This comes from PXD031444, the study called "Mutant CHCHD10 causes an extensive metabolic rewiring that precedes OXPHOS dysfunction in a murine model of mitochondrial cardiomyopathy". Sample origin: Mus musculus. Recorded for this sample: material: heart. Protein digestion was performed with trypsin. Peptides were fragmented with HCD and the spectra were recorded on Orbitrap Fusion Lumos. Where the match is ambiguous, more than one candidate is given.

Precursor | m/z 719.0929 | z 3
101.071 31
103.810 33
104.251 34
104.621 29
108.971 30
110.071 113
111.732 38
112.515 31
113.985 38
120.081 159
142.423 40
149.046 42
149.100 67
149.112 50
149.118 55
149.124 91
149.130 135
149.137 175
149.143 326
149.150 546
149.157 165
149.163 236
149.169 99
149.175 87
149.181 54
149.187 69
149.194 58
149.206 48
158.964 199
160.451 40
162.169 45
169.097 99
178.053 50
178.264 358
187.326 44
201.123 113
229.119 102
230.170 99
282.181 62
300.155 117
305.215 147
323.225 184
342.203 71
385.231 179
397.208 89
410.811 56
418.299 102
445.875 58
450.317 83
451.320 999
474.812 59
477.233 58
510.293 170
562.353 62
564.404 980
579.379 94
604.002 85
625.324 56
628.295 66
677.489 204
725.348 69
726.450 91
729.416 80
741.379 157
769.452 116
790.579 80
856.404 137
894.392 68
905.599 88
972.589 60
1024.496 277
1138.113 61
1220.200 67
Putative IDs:
* EVALDNVDPAILDLIIK(+304.21)	almost certain
Modifications: a TMTpro tag on K17 | Elemental formula: C92[13C]7H168N20[15N]2O30 | Precursor error: +4.5 ppm | Bonds covered: 10 of 16 | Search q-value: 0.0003 | Source protein: Kelch-like protein 41 (Klhl41, A2AUC9) | Position in protein: 73-89 | Precursor neutral mass: 2154.257 Da | Residues whose order the peaks leave open: E1-V2, L4-V7, P9-A10
Ions assigned: a2 at 201.123; b2 at 229.119; int(PAI) at 282.181; b3 at 300.155; cleaved tag at 305.215; int(ILD) at 342.203; int(DPAI) at 397.208; y1 at 451.320; int(PAILD) at 510.293; y2 at 564.404; y3 at 677.489; b7 at 741.379; y4 at 790.579; b8 at 856.404; y5 at 905.599; b10 at 1024.496